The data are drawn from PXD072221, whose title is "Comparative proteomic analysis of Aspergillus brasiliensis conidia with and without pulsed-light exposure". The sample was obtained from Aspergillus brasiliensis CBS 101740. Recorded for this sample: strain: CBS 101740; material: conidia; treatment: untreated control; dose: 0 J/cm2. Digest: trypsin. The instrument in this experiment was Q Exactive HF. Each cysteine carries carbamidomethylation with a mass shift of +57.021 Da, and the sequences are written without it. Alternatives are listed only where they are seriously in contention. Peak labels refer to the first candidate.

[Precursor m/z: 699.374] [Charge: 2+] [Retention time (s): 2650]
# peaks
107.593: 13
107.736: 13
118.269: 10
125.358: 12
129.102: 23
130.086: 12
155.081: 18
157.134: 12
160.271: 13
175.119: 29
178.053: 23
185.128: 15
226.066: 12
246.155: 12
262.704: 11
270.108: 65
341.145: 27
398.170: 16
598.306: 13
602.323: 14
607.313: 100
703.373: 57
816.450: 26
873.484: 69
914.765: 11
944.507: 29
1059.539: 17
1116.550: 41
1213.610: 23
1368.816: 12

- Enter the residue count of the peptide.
  A total of 14 residues.

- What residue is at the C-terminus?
  R, arginine.

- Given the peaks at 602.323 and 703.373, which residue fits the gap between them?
  It works out to 101.050, which fits threonine (T) (residue mass 101.048).

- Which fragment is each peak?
  175.119 [y1 +R] | 246.155 [y2 +A] | 602.323 [y5 +NEI] | 703.373 [y6 +T] | 816.450 [y7 +I] | 873.484 [y8 +G] | 944.507 [y9 +A] | 1059.539 [y10 +D] | 1116.550 [y11 +G] | 1213.610 [y12 +P] | 607.313 [y12(2+)] | 185.128 [b2 +LA] | 598.306 [y12-H2O(2+)] | 157.134 [a2] | 155.081 [int(PG)] | 270.108 [int(PGD)] | 341.145 [int(APGD)]

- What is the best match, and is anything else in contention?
  LAPGDAGITNEIAR (firm)

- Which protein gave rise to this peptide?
  peptidylprolyl isomerase (ASPBRDRAFT_548344, A0A1L9ULU1), residues 339 to 352.